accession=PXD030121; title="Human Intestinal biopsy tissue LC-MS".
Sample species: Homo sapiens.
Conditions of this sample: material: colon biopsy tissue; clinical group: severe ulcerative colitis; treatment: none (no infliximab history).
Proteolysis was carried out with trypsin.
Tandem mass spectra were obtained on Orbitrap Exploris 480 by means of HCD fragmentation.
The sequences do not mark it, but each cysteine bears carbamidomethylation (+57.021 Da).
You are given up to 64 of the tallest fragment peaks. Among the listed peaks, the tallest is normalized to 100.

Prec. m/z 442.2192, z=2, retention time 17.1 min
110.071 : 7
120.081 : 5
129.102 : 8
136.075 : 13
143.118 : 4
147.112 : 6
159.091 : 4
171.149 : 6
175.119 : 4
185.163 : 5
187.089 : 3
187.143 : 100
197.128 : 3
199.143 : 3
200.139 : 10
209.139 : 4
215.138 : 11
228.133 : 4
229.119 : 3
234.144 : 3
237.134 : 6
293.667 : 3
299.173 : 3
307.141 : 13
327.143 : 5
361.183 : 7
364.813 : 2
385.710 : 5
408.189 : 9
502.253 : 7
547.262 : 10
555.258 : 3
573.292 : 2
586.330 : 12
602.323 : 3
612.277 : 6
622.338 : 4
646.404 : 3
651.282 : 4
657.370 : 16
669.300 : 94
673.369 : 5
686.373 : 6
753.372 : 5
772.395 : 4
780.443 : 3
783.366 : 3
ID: TIGGFTCK, moderate; TLGGFTCK, very low
The sequence fits with Ile and with Leu.
Observed mass: 882.424 Da
Fragment matches for the first candidate:
mz,ion
120.081,imm(F)
129.102,y1-H2O+
147.112,y1+
187.143,a2+
197.128,b2-H2O+
215.138,b2+
228.133,int IGG
307.141,y2+
408.189,y3+
555.258,y4+
612.277,y5+
669.300,y6+